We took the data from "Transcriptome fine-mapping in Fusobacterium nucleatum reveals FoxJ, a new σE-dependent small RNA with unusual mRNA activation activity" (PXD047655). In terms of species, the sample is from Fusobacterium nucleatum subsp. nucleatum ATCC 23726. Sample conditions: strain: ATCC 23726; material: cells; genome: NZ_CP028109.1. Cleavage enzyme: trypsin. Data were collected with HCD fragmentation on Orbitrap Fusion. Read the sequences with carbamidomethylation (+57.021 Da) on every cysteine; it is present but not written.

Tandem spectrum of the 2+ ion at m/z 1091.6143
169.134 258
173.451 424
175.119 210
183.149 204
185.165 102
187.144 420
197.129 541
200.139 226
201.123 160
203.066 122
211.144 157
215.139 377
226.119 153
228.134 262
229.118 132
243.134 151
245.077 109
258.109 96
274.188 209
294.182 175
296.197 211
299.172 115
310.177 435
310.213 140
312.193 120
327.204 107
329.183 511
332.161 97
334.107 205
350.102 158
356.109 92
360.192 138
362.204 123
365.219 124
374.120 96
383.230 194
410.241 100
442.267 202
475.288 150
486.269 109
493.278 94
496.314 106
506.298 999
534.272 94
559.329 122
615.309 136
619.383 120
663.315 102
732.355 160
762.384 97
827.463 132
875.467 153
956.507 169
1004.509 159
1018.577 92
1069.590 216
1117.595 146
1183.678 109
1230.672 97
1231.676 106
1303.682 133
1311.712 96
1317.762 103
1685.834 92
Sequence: GAPITAIAAIIENNTSGIITNK, 60%; alternatively something else, 40%
Annotated peaks:
  362.204 y3
  475.288 y4
  1303.682 y12
  226.119 b3
  827.463 y16-H2O++
  1018.577 y20-H2O++
  493.278 b6-H2O
Looks chimeric with: SDM(+15.99)VEDEELLELVEMEVR (2+), giving y1 175.119, b2 203.066, y2 274.188, b3 350.102, y4 534.272, y5 663.315, y6 762.384, y7 875.467, y8 1004.509, y9 1117.595, y10 1230.672